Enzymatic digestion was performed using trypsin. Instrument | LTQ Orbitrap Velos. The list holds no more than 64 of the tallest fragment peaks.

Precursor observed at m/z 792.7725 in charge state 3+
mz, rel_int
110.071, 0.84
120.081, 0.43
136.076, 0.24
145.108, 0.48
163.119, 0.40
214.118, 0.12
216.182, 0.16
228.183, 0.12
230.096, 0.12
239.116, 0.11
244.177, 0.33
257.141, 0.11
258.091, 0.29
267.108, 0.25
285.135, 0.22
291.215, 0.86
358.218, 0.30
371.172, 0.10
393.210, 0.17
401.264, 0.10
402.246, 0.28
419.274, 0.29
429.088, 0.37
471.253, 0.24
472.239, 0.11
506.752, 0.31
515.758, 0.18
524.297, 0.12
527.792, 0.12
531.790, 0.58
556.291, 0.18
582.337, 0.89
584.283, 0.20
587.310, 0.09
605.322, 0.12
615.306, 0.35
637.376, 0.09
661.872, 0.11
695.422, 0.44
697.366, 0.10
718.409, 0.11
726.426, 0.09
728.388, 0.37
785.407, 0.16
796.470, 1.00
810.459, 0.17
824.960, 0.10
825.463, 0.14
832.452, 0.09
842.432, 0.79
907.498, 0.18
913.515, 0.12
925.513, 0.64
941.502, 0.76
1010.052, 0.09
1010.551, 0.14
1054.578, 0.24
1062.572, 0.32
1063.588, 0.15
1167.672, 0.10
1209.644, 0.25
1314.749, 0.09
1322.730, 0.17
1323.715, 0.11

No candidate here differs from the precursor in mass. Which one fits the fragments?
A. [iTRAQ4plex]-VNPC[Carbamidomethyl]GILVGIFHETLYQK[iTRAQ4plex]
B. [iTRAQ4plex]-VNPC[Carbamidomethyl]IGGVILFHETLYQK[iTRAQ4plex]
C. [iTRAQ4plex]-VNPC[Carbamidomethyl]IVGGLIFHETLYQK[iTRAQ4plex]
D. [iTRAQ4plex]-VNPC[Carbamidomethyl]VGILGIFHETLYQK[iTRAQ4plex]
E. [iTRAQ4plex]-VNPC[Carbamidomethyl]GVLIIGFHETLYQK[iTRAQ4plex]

B = [iTRAQ4plex]-VNPC[Carbamidomethyl]IGGVILFHETLYQK[iTRAQ4plex]. Matched fragment ions of the b and y series: 20 for A, 25 for B, 23 for C, 19 for D and 16 for E.

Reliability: 0.99
Fragment ions:
y5: 796.470
y3: 582.337
y1: 291.215
imm H: 110.071
b7: 842.432
b8: 941.502
y6: 925.513
y7 2+: 531.790
y4: 695.422
imm F: 120.081
b5: 728.388
b4: 615.306
b1: 244.177
y7: 1062.572
b2: 358.218
y2: 419.274
int(PC[Carbamidomethyl]): 258.091
y2-NH3: 402.246
y8: 1209.644
int(HE): 267.108
imm Y: 136.076
b9: 1054.578
int(FH): 285.135
int(PC[Carbamidomethyl]IGGV): 584.283
y6-H2O: 907.498
y9: 1322.730
a1: 216.182
b6: 785.407
y16 2+ M+1: 1010.551
y13 2+ M+1: 825.463
y8 2+: 605.322
int(GGV): 214.118
int(PC[Carbamidomethyl]-CO): 230.096
y10 2+: 718.409
y9 2+: 661.872
int(HE-CO): 239.116
int(FH-CO): 257.141
y2-H2O: 401.264
y13 2+: 824.960
b10: 1167.672
y16 2+: 1010.052
b11: 1314.749
a4: 587.310
b14-H2O 2+: 832.452